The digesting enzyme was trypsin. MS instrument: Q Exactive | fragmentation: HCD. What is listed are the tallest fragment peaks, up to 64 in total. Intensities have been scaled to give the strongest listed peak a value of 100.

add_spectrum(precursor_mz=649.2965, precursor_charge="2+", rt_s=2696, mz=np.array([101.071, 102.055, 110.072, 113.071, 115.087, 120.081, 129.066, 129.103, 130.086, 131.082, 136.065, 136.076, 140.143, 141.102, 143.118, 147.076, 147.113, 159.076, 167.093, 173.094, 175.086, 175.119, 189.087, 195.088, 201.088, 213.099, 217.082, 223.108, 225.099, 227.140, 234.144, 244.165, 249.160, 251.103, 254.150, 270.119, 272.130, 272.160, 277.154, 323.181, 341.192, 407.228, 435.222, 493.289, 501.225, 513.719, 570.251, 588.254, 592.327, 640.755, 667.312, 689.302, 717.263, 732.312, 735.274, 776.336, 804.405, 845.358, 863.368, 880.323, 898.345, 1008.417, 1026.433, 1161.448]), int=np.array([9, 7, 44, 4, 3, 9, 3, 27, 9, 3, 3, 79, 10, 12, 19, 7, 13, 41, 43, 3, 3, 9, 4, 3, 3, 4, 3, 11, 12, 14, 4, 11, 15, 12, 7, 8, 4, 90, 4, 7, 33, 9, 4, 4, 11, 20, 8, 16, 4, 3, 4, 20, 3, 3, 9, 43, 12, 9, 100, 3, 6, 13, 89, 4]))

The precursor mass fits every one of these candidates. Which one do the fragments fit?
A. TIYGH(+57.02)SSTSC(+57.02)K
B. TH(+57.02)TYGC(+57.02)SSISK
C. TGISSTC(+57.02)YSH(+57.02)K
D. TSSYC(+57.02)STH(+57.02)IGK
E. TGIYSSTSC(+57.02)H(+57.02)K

E. Matched b and y ions per candidate: 3 for A, 2 for B, 7 for C, 2 for D and 12 for E.

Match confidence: very likely
Peak assignments: y1 147.113, y2 341.192, y3 501.225, y4 588.254, y5 689.302, y6 776.336, y7 863.368, y8 1026.433, y8++ 513.719, b2 159.076, b3 272.160, b4 435.222, y1-H2O 129.103, y1-NH3 130.086, y2-H2O 323.181, y7-H2O 845.358, y8-H2O 1008.417, b3-H2O 254.150, a2 131.082, a3 244.165, a4 407.228, int. ST 189.087, int. YS-CO 223.108, int. IY-CO 249.160, int. YS 251.103, int. IY 277.154, immonium H 110.072, immonium Y 136.076